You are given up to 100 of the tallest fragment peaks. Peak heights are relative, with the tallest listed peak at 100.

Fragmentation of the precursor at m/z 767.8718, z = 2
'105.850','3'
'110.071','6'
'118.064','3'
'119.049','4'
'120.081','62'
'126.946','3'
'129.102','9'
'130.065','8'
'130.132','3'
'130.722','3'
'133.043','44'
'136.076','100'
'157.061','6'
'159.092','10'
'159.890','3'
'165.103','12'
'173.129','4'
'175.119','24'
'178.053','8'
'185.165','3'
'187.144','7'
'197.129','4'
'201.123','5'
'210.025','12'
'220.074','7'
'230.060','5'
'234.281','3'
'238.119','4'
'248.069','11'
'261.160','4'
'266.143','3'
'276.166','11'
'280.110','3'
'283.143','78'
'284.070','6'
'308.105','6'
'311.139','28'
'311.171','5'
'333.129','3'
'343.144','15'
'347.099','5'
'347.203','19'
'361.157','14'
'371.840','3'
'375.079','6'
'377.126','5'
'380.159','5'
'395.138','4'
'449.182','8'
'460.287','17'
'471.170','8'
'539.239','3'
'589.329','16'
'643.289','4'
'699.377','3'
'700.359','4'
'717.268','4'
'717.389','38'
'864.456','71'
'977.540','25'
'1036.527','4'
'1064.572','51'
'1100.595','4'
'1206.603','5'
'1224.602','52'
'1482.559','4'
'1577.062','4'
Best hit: YFC[Carbamidomethyl]SLFQELATR
Match confidence: almost certain, 99%
Close rivals: none
Modified residues: carbamidomethylation on C3
Chemical formula: C70H103N17O20S
Intensity explained: 77%
Organism: Leishmania tarentolae
Order taken from the database: Y1-F2
Annotated peaks: F immonium (120.081); C(cam) immonium (133.043); Y immonium (136.076); int(SL-CO) (173.129); y1 (175.119); int(SL) (201.123); int(C[Carbamidomethyl]S-CO) (220.074); int(C[Carbamidomethyl]S-H2O) (230.060); int(C[Carbamidomethyl]S) (248.069); int(LF) (261.160); y2 (276.166); int(FC[Carbamidomethyl]-CO) (280.110); a2 (283.143); int(FC[Carbamidomethyl]) (308.105); b2 (311.139); y3 (347.203); int(FC[Carbamidomethyl]S-H2O) (377.126); int(FC[Carbamidomethyl]S) (395.138); y4 (460.287); b3 (471.170); y5 (589.329); y6-H2O (699.377); y6-NH3 (700.359); y6 (717.389); y7 (864.456); y8 (977.540); y9 (1064.572); y10-H2O (1206.603); y10 (1224.602)

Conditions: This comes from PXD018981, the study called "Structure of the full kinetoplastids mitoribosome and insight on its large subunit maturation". The study covers Leishmania tarentolae and Trypanosoma cruzi cruzi. Protease for the digest: trypsin. Spectra were acquired by HCD fragmentation; the instrument was Q Exactive.